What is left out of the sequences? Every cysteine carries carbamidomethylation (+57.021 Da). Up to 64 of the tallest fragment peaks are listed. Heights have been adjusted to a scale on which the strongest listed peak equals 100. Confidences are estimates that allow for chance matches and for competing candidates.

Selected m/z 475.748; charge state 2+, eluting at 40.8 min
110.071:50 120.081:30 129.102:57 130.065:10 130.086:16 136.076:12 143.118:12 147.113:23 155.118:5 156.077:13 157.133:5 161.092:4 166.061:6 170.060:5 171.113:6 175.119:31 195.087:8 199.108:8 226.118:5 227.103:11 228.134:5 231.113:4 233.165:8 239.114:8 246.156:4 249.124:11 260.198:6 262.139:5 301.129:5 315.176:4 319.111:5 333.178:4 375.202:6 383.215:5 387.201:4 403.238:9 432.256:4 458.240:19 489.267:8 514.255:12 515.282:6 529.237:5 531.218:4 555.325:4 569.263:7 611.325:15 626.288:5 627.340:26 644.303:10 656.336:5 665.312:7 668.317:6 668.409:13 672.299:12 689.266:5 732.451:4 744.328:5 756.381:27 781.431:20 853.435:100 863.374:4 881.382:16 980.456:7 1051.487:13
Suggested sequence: PPELMAHR
P(correct): 0.99
Formula: C41H67N13O11S; Calculated mass: 949.4804 Da; Bonds covered: 6 of 7; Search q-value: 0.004; Neutral mass: 949.481 Da; Residues whose order the peaks leave open: A6-H7
Marked peaks:
110.071 50 immonium H
120.081 30 ?
129.102 57 ?
130.065 10 ?
130.086 16 ?
136.076 12 ?
143.118 12 ?
147.113 23 ?
155.118 5 ?
156.077 13 ?
157.133 5 ?
161.092 4 ?
166.061 6 ?
170.060 5 ?
171.113 6 ?
175.119 31 y1
195.087 8 ?
199.108 8 ?
226.118 5 ?
227.103 11 ?
228.134 5 ?
231.113 4 ?
233.165 8 ?
239.114 8 ?
246.156 4 ?
249.124 11 ?
260.198 6 ?
262.139 5 ?
301.129 5 ?
315.176 4 ?
319.111 5 ?
333.178 4 ?
375.202 6 ?
383.215 5 y3
387.201 4 ?
403.238 9 ?
432.256 4 ?
458.240 19 ?
489.267 8 ?
514.255 12 y4
515.282 6 ?
529.237 5 ?
531.218 4 ?
555.325 4 ?
569.263 7 ?
611.325 15 ?
626.288 5 ?
627.340 26 y5
644.303 10 ?
656.336 5 ?
665.312 7 ?
668.317 6 ?
668.409 13 ?
672.299 12 ?
689.266 5 ?
732.451 4 ?
744.328 5 ?
756.381 27 y6
781.431 20 ?
853.435 100 y7
863.374 4 ?
881.382 16 ?
980.456 7 ?
1051.487 13 ?

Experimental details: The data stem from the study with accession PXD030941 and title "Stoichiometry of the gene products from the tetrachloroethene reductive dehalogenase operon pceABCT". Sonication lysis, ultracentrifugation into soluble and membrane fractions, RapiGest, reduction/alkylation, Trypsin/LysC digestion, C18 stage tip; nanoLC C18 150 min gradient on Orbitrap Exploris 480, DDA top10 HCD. Peptides were generated by digestion with trypsin. Tandem mass spectra were obtained on Orbitrap Exploris 480.